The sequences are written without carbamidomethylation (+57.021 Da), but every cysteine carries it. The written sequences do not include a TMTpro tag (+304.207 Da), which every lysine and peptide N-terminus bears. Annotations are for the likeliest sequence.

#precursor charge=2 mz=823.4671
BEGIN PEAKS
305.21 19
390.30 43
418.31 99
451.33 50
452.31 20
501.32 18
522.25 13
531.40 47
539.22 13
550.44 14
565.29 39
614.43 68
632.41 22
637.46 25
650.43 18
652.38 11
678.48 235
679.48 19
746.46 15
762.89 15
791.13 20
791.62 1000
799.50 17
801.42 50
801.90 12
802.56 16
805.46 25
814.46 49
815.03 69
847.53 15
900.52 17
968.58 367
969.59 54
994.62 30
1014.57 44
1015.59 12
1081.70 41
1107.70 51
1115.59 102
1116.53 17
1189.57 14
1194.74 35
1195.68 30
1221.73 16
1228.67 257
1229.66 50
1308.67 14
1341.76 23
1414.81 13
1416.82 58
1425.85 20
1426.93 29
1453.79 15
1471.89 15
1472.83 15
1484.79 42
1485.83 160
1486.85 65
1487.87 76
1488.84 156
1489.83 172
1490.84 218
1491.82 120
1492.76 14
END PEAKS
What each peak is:
- y8, 1014.57
- y9 +T, 1115.59
- y10 +L, 1228.67
- b1 +I, 418.31
- b2 +L, 531.40
- b3 +T, 632.41
- b5 +NT, 847.53
- b6 +F, 994.62
- b7 +I, 1107.70
- b8 +N, 1221.73
- b10 +SY, 1471.89
- b3-18, 614.43
- b10-18, 1453.79
- a1, 390.30
- precursor-18(2+), 814.46
- y8 iso1, 1015.59
- y9 iso1, 1116.53
- y10 iso1, 1229.66
- b10 iso1, 1472.83
Putative peptide: ILTNTFINSYR [99%]
Modified residues: only the fixed ones
Theoretical neutral mass: 1644.9160 Da
Error: +2.2 ppm
Explained intensity: 22%
Bonds covered: 8 of 10
Residues whose order the peaks leave open: N4-T5, S9-Y10

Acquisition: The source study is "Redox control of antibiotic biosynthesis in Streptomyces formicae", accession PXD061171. organism=Streptomyces formicae. Experimental condition: material: whole-cell biomass; medium: SFM agar; time: 5 days growth. Digestion was done with trypsin. Precursors were fragmented using CID; instrument: Orbitrap Eclipse. The fragment scans are low resolution (about ±0.5 m/z).